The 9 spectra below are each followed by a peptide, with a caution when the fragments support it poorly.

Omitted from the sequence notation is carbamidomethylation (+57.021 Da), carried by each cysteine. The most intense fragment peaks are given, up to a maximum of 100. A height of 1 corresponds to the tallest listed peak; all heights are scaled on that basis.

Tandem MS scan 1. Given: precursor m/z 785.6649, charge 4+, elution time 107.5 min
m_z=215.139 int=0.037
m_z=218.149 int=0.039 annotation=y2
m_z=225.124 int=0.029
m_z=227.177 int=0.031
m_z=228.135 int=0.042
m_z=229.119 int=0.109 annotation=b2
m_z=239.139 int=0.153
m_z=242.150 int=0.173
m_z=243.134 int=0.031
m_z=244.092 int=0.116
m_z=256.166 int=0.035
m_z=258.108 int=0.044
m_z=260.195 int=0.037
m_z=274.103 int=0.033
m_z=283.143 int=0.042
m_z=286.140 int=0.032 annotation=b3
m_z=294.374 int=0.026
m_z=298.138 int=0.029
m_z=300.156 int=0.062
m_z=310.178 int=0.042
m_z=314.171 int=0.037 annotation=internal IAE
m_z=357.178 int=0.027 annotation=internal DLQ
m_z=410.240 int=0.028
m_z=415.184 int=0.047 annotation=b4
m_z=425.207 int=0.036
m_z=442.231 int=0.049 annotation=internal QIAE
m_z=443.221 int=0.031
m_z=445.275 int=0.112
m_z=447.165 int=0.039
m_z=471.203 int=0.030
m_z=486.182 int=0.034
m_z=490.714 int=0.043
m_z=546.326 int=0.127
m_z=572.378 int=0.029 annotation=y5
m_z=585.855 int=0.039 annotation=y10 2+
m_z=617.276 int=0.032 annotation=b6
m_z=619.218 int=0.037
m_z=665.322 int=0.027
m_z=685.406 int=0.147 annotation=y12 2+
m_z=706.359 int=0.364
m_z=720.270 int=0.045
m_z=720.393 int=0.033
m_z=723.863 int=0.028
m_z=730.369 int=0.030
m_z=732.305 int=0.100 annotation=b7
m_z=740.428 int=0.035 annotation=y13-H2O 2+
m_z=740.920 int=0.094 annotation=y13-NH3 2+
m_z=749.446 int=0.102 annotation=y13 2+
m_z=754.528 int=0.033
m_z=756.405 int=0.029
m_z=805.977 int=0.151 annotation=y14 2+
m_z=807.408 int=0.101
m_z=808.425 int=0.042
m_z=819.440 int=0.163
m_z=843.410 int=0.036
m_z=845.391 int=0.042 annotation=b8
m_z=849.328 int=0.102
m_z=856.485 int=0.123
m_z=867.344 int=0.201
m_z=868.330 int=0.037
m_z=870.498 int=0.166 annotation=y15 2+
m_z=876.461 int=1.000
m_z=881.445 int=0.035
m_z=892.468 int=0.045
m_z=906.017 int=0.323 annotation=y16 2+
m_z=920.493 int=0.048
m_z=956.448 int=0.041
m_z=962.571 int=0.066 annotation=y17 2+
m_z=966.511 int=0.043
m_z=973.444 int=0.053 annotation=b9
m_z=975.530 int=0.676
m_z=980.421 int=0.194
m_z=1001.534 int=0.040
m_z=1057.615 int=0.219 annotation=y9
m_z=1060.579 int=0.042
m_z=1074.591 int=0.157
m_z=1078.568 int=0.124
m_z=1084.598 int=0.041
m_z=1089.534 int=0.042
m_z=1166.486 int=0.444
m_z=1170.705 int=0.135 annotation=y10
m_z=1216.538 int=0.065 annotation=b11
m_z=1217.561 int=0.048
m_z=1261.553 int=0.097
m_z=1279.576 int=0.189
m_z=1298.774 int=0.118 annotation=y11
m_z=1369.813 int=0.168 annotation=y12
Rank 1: LDGETTDLQDQIAELQAQIDELKLQLAK, almost certain, 99%
Calculated monoisotopic mass: 3138.6296 Da | Backbone bonds with an ion: 18 of 27 | Organism: Homo sapiens | Neutral mass: 3138.630 Da

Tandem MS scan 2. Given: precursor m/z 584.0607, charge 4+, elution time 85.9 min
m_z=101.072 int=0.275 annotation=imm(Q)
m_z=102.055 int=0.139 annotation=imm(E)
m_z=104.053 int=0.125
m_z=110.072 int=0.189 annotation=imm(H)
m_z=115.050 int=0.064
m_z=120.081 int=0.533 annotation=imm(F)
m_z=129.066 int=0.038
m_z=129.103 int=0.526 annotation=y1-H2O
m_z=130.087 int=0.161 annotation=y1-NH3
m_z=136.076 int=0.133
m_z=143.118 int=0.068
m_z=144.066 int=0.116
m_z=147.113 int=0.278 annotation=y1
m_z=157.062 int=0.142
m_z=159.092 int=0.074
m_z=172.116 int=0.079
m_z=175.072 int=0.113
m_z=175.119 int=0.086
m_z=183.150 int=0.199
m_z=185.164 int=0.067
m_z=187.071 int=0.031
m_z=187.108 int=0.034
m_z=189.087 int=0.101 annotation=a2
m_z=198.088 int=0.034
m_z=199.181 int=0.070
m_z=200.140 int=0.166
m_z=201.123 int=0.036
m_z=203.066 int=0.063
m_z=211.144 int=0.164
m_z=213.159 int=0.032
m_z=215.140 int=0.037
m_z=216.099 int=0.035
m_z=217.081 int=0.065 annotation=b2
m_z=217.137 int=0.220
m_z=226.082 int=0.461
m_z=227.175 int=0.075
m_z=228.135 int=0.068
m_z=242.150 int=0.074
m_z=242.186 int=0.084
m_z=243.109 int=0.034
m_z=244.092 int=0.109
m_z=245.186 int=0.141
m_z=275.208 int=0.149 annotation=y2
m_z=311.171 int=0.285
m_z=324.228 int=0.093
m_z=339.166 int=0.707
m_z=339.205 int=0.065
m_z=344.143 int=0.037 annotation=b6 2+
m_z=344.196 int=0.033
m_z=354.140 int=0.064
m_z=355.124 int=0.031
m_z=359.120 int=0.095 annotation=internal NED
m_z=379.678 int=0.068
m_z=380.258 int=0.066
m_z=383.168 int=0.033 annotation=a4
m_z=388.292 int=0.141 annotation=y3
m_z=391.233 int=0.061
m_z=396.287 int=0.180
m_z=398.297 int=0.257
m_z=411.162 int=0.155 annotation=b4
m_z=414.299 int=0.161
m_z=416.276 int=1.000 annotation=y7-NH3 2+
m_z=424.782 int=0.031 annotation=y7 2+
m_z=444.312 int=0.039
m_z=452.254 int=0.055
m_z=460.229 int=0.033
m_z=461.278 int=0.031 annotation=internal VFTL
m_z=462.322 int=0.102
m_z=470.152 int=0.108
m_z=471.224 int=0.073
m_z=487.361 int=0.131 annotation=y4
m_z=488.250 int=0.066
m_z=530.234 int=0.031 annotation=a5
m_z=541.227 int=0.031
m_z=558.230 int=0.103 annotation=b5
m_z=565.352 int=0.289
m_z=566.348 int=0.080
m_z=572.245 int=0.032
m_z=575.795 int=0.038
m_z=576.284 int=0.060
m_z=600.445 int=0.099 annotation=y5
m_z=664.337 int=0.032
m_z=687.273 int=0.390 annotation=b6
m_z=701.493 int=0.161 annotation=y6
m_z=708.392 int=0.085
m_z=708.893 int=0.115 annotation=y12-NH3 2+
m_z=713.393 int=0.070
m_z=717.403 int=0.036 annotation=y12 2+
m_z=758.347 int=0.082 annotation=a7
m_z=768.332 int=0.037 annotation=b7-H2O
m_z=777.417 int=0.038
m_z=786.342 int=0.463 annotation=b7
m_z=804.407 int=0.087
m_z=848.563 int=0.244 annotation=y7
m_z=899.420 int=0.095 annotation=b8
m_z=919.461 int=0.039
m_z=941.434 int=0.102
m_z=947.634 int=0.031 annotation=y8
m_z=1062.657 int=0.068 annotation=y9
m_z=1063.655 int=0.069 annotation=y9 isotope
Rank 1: DTGHFEVLQNEDVFTLVLKK via the M+1 peak, highly likely, 90%
Calculated monoisotopic mass: 2331.2111 Da | Backbone bonds with an ion: 15 of 19 | Organism: Homo sapiens | Neutral mass: 2332.214 Da (M+1 peak)

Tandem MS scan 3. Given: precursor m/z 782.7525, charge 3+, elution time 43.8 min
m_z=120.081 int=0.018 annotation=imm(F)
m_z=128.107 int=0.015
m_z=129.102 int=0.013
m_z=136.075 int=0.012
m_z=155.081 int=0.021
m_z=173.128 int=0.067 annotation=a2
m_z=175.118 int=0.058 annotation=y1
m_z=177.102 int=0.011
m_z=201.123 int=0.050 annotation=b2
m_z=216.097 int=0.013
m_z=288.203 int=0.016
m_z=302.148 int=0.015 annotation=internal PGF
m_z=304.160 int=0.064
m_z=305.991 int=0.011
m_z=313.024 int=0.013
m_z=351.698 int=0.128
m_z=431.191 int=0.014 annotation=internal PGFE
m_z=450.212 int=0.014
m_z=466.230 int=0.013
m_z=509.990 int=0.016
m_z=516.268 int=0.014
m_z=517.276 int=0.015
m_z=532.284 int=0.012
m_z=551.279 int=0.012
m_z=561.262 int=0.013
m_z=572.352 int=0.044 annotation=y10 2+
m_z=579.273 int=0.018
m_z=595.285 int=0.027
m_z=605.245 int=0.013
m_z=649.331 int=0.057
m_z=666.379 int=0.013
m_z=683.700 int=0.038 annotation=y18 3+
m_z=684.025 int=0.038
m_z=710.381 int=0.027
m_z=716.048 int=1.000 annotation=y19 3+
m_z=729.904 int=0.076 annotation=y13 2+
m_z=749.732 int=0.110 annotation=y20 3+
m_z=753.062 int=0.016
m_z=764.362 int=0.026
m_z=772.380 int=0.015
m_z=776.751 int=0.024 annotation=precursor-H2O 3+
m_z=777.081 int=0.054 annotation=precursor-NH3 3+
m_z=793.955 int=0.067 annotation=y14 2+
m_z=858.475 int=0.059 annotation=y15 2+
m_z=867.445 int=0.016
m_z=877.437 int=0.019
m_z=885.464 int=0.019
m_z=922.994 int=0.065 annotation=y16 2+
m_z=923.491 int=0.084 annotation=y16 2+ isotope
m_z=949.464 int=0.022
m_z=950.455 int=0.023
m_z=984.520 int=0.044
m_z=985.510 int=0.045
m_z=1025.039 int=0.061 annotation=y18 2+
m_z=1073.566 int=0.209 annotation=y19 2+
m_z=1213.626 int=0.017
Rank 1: VTPGFEEKEGELLVRGPSVFR, highly likely, 90%
Calculated monoisotopic mass: 2345.2379 Da | Backbone bonds with an ion: 9 of 20 | Organism: Homo sapiens | Neutral mass: 2345.236 Da

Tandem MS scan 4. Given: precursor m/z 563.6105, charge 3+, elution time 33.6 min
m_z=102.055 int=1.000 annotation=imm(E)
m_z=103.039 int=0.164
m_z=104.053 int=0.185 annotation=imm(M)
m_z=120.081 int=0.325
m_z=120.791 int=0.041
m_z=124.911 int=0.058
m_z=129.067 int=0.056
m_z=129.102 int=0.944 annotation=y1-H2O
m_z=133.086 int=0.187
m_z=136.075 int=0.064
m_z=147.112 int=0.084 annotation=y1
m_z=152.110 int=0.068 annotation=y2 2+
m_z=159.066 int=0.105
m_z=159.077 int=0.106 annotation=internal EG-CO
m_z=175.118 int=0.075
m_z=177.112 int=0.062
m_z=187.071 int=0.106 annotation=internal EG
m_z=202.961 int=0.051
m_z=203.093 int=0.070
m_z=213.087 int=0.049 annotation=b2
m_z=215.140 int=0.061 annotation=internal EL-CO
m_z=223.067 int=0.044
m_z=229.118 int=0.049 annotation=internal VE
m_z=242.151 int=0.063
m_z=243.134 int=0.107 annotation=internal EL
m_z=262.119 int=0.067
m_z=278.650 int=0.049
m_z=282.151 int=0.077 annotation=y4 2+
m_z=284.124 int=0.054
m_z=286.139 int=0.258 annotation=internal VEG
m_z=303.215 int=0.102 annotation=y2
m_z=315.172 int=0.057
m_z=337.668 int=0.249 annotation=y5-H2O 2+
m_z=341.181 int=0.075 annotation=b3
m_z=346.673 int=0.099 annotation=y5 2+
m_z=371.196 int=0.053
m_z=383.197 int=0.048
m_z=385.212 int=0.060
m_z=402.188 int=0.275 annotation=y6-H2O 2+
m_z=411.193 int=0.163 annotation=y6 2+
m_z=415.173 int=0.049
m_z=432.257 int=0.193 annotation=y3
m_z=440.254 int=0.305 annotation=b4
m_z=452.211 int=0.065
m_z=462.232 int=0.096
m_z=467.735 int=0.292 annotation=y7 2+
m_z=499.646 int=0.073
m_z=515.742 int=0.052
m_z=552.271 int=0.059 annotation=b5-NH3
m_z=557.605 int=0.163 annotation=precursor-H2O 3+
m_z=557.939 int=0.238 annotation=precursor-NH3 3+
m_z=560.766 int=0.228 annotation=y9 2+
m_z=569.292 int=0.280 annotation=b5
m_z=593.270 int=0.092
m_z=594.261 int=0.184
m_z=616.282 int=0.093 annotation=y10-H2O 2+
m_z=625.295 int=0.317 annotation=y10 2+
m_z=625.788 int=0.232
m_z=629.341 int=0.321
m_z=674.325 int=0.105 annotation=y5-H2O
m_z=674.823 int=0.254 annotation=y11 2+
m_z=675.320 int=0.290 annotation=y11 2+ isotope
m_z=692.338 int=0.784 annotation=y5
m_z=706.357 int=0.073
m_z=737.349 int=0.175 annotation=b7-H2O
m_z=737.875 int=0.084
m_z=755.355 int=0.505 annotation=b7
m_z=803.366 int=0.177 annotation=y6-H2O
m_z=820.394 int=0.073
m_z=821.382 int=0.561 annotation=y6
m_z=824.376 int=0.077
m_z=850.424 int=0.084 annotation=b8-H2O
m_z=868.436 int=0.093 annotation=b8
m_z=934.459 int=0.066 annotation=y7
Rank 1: (-17.03)-QTKVEGELEEMERK, almost certain, 99%
Calculated monoisotopic mass: 1687.8087 Da | Backbone bonds with an ion: 11 of 13 | Organism: Homo sapiens | Neutral mass: 1687.810 Da

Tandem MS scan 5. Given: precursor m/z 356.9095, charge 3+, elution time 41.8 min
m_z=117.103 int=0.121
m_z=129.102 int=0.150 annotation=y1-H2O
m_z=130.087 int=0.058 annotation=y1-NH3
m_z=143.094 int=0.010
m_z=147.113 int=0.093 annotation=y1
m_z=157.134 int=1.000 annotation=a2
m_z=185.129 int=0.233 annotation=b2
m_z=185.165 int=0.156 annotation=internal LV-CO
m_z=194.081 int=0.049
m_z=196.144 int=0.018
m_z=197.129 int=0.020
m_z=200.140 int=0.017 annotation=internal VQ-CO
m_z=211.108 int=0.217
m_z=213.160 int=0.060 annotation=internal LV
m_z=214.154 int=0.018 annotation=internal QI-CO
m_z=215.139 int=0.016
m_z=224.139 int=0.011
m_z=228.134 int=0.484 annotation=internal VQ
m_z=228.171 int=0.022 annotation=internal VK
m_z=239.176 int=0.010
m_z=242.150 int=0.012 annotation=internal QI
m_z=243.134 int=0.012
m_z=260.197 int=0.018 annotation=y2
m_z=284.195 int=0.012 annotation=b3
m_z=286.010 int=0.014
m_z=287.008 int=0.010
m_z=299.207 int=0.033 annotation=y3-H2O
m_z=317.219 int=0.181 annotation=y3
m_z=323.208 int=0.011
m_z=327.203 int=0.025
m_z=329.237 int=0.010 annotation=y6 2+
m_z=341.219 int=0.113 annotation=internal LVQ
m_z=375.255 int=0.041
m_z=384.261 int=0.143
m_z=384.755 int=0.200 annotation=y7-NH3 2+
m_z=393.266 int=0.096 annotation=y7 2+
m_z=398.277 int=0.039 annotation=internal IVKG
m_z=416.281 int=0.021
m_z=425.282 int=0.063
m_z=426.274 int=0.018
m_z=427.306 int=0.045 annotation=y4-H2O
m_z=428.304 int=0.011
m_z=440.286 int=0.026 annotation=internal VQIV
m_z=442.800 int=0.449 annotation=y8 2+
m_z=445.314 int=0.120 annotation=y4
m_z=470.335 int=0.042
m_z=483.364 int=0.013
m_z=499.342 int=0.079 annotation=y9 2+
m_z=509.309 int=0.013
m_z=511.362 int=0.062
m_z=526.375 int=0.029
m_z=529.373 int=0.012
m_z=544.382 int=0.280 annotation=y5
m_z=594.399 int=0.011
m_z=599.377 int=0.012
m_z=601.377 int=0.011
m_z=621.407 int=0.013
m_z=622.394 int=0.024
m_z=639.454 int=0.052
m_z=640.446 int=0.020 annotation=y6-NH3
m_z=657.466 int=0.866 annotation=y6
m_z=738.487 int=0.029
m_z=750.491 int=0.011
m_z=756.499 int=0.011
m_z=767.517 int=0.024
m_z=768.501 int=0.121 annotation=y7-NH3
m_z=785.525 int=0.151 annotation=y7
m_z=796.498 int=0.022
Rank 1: ALVQIVKGLK, almost certain, 99%
Calculated monoisotopic mass: 1067.7067 Da | Backbone bonds with an ion: 9 of 9 | Organism: Homo sapiens | Neutral mass: 1067.707 Da

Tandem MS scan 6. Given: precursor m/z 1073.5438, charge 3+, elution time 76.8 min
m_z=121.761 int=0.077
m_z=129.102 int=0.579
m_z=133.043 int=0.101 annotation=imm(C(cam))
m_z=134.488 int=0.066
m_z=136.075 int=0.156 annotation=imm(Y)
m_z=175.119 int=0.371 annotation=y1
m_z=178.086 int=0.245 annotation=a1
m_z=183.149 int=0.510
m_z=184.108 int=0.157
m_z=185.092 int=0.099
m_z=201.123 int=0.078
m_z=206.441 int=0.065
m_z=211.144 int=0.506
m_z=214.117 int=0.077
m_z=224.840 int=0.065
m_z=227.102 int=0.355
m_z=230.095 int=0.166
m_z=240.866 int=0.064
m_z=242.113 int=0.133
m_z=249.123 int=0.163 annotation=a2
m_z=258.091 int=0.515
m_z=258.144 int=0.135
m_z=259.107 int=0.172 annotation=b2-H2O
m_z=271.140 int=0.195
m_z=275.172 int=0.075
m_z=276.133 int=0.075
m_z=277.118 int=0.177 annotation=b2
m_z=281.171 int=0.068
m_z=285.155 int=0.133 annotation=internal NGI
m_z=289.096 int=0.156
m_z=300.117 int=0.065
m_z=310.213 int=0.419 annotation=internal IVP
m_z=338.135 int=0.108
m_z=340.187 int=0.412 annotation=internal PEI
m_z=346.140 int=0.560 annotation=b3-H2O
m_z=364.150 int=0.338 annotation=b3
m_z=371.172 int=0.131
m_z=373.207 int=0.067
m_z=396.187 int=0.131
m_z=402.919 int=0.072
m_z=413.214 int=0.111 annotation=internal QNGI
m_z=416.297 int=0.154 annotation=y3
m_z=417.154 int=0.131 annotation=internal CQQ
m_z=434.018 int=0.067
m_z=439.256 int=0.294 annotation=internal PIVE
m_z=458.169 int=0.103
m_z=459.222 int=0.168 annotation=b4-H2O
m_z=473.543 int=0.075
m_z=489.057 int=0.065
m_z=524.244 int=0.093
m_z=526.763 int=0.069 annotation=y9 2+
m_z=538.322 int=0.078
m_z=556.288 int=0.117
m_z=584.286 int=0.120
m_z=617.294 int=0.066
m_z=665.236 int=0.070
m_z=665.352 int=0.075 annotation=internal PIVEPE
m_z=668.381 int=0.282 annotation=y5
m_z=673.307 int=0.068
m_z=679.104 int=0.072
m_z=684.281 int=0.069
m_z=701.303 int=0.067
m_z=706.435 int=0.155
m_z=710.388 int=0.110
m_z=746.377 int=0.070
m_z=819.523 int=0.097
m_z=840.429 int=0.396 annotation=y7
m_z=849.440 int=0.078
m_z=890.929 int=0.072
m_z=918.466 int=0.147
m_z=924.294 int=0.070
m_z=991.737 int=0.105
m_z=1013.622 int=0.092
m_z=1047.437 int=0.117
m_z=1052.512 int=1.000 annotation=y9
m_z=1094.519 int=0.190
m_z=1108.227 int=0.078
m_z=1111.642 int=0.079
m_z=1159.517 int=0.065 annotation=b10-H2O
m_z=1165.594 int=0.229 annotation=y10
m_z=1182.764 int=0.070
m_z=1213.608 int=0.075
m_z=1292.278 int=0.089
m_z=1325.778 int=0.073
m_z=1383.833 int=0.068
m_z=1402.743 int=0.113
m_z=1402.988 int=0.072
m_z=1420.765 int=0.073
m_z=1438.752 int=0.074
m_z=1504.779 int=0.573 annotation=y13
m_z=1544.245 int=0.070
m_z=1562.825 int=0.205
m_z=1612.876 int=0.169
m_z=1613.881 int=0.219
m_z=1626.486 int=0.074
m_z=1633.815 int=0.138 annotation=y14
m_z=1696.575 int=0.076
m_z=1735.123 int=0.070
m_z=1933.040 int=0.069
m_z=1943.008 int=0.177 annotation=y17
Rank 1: (+42.01)-YASICQQNGIVPIVEPEILPDGDHDLKR, highly likely, 90%
Calculated monoisotopic mass: 3217.6078 Da | Backbone bonds with an ion: 11 of 27 | Neutral mass: 3217.610 Da

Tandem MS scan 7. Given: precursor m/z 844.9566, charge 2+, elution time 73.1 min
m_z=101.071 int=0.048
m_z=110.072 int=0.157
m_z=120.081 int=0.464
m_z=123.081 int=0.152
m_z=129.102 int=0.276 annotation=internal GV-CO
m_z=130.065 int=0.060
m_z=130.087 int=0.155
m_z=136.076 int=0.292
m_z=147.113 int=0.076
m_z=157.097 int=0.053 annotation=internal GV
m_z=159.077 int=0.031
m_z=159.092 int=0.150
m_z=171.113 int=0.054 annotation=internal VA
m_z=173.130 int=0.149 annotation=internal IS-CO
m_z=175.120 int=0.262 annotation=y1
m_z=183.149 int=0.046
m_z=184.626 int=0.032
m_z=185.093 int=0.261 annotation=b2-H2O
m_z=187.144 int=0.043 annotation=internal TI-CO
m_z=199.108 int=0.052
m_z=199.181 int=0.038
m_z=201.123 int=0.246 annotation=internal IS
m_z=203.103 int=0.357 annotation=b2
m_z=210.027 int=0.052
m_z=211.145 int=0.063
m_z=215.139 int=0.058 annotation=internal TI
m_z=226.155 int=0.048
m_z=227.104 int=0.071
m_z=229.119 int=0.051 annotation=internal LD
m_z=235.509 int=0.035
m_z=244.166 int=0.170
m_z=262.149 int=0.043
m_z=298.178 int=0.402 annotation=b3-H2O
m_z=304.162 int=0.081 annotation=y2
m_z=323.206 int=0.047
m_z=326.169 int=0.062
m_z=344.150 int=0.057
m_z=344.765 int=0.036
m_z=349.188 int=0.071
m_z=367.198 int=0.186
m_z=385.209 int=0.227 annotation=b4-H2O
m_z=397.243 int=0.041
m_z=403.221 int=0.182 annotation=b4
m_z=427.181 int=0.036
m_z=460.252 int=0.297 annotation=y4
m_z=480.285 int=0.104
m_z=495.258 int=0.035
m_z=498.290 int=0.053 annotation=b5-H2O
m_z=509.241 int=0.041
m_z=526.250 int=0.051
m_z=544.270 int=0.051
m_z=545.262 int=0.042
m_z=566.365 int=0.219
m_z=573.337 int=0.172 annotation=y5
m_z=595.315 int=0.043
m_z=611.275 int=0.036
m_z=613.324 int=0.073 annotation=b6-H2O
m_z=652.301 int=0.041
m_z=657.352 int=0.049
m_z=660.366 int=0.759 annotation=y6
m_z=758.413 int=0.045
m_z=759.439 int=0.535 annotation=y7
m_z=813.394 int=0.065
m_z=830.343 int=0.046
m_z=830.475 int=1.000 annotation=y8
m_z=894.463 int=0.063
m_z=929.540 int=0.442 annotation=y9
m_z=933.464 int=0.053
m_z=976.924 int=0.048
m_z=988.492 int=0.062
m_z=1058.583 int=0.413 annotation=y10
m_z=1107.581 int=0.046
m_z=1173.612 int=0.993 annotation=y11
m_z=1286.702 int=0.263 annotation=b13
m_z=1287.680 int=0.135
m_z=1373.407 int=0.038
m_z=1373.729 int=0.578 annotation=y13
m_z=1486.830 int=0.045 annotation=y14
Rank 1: TTISLDEVAVSLGVER, almost certain, 99%
Calculated monoisotopic mass: 1687.8992 Da | Backbone bonds with an ion: 14 of 15 | Organism: Homo sapiens | Neutral mass: 1687.899 Da

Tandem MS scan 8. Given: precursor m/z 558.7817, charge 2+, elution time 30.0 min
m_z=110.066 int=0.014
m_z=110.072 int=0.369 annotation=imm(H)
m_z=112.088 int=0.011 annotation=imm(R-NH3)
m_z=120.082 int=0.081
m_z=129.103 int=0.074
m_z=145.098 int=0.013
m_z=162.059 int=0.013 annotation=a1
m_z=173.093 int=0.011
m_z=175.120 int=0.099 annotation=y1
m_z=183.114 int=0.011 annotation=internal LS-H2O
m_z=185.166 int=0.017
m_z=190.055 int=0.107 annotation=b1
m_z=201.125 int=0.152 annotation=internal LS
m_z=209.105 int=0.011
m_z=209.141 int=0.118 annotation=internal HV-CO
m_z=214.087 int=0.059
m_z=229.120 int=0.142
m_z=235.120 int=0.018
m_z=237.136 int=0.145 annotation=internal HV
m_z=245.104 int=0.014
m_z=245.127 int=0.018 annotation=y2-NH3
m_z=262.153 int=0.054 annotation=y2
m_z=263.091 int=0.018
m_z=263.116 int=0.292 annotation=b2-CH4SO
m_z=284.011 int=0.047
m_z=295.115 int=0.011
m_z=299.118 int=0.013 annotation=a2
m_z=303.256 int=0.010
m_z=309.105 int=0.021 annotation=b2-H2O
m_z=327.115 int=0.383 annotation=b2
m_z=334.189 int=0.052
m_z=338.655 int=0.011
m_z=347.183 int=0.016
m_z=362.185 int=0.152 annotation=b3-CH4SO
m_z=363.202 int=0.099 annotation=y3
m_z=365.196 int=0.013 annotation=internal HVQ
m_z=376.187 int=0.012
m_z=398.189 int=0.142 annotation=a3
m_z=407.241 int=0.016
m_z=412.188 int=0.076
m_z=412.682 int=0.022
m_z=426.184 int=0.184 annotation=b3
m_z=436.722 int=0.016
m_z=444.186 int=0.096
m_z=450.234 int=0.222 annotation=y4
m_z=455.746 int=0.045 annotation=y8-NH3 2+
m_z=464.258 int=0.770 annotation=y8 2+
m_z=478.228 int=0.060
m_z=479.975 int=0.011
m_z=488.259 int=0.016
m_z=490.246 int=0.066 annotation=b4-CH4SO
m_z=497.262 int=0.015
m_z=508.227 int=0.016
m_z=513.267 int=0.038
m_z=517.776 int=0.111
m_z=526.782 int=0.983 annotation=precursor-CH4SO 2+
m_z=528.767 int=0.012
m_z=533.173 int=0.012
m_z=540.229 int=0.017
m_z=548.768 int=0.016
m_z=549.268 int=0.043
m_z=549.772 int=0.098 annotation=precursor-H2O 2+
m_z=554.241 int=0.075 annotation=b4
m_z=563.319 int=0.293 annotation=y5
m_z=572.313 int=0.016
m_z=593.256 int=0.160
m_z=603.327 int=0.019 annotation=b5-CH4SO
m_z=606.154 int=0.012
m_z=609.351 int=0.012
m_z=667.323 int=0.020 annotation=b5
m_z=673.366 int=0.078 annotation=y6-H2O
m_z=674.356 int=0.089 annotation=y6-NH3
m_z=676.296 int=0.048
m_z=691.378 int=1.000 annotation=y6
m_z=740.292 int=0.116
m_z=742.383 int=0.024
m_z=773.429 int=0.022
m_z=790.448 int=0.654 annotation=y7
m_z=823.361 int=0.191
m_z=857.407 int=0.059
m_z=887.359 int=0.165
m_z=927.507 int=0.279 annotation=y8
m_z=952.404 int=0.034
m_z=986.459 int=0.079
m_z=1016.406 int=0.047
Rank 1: (+42.01)-M(+15.99)HVQLSTSR, almost certain, 99%
Calculated monoisotopic mass: 1115.5393 Da | Backbone bonds with an ion: 8 of 8 | Neutral mass: 1115.549 Da

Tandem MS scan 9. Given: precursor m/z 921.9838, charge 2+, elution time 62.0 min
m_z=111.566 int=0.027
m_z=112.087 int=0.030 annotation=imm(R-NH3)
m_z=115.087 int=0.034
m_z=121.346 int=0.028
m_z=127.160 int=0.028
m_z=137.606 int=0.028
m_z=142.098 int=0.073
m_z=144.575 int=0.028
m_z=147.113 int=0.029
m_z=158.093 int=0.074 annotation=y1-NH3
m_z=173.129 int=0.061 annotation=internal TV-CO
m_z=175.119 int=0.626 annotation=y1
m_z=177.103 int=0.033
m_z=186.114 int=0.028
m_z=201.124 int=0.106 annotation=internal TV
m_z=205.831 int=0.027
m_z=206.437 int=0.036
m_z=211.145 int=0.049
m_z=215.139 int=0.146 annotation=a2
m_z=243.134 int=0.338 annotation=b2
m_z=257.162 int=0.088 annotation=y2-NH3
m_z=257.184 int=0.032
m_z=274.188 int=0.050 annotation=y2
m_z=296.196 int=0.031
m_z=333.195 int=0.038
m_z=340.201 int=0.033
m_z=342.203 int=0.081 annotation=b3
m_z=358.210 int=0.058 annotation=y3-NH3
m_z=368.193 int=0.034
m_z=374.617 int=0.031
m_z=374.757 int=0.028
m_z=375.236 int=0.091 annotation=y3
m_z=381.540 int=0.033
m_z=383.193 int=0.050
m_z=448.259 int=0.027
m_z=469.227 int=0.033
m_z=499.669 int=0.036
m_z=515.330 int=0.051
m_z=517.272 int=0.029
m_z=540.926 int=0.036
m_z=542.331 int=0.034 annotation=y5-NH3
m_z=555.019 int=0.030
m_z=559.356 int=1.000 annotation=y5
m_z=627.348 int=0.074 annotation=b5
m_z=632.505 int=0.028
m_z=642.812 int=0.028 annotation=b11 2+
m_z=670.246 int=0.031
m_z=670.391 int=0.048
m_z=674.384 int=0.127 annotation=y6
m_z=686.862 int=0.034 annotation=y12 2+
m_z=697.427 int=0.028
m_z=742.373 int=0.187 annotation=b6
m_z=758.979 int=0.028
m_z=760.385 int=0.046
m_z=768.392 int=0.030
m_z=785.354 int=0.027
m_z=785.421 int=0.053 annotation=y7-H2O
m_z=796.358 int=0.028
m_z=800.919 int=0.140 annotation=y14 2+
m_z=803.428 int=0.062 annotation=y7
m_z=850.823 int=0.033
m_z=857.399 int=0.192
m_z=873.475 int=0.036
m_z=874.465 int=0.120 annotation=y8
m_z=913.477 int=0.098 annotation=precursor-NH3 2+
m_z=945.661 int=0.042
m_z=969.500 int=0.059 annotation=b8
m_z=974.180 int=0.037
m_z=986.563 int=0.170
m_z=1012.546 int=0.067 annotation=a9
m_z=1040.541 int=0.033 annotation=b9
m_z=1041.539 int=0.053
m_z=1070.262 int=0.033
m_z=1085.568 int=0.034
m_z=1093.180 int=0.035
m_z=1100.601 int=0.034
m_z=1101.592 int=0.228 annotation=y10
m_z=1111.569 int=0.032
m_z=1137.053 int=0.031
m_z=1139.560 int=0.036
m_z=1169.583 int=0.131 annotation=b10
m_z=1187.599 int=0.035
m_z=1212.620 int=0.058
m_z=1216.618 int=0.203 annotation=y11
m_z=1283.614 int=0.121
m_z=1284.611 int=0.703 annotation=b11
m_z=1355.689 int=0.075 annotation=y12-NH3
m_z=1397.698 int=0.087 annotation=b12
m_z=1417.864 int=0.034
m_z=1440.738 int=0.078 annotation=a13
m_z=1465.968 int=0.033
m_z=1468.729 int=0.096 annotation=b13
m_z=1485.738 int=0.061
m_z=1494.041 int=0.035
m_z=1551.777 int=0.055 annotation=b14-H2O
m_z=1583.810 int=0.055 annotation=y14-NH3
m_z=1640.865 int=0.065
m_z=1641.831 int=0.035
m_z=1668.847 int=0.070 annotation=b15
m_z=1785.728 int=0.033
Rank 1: LEVERDNLAQ(+0.98)DLATVR, more likely than not, 70%; alternatively LEVERDN(+0.98)LAQDLATVR, less likely, 25%
These differ only in where the modification sits.
Organism: Homo sapiens | Neutral mass: 1841.953 Da

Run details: Source species: Homo sapiens. The digesting enzyme was trypsin. Dissociation method: HCD.